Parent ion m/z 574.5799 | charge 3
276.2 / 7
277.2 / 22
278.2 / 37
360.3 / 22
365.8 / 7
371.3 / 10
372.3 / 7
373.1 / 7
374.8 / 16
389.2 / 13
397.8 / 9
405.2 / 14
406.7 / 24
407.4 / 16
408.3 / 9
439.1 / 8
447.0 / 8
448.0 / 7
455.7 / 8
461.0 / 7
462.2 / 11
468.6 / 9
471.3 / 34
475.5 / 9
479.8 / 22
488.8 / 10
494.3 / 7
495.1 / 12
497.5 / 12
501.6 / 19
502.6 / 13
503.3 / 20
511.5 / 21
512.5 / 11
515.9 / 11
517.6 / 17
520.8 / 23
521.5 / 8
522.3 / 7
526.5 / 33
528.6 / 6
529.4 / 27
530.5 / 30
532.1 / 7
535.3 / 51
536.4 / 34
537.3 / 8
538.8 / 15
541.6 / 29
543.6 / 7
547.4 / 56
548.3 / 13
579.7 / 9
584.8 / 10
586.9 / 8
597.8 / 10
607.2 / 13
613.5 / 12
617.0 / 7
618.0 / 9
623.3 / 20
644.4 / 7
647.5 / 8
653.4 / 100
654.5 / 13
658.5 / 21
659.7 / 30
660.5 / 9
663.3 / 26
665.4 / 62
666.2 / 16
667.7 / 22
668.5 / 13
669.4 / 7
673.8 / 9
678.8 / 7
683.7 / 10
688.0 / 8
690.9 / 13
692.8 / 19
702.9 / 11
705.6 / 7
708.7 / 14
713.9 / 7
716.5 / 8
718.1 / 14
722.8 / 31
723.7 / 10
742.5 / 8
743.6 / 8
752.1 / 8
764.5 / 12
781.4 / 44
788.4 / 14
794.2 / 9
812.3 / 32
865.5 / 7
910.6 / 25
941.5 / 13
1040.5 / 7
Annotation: {"278.2": "y2 +MK", "407.4": "y3 +E", "653.4": "y5 +VF", "781.4": "y6 +Q", "910.6": "y7 +E", "455.7": "y7(2+)", "529.4": "y8(2+) +M(ox)", "276.2": "b2 +KM(ox)", "665.4": "b5 +EME", "812.3": "b6 +M(ox)", "406.7": "b6(2+)", "941.5": "b7 +E", "471.3": "b7(2+)", "535.3": "b8(2+) +Q", "658.5": "b10(2+) +VF", "722.8": "b11(2+) +E", "389.2": "y3-H2O", "526.5": "b8-H2O(2+)", "713.9": "b11-H2O(2+)", "788.4": "b12(2+) or y12-H2O(2+)", "654.5": "y5+i", "666.2": "b5+i"}
Best hit: KM(ox)EMEM(ox)EQVFEMK, likely; KM(ox)EM(ox)EMEQVFEMK, unlikely; KMEM(ox)EM(ox)EQVFEMK, unlikely
Too few site-determining ions to place the modification firmly.

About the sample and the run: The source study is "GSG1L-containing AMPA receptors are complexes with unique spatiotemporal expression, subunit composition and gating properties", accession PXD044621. Species: Rattus norvegicus. Recorded for this sample: material: brain membranes; extract: affinity purified protein complexes, in-gel tryptic digest. Digested with trypsin. The mass spectrometer was LTQ Orbitrap Elite. Low-resolution MS/MS; allow 0.5 m/z on fragment masses.